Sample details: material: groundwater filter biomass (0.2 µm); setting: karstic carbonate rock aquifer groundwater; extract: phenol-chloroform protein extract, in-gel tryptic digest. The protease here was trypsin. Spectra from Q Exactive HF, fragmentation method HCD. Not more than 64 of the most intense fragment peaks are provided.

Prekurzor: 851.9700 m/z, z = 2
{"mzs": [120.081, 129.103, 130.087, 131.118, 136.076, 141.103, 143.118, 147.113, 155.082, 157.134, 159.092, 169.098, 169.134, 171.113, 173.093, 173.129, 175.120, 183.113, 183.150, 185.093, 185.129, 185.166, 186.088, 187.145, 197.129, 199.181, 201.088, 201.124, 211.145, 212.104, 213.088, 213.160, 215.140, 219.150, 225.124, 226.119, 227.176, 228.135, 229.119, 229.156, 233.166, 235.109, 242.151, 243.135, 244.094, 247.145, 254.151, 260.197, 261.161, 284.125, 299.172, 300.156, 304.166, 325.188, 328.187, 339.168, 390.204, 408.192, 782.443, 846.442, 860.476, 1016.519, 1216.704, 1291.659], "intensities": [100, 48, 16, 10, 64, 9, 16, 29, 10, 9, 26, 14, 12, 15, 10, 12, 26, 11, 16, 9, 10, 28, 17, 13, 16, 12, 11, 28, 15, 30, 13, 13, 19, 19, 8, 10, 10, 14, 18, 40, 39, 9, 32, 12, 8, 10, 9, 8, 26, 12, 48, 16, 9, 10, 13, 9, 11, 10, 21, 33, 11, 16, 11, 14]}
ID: IQGLGAGFIPDILNM[+15.9949]K
Assignment confidence: 90%
Close rivals: n/a
Calculated mass: 1701.9124 Da; Mass error: +7.7 ppm; Cleavages seen: 5 of 15; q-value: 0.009; Precursor neutral mass: 1701.925 Da; Order not fixed by the main ion series: I1-Q2, L4-I9, P10-L13, N14-M15
Fragment matches:
147.11 y1
408.19 y3
846.44 y7
242.15 b2
299.17 b3
129.10 y1-H2O
130.09 y1-NH3
782.44 y7-CH4SO
225.12 b2-NH3
186.09 internal-GAG
228.14 internal-GLG
120.08 immonium F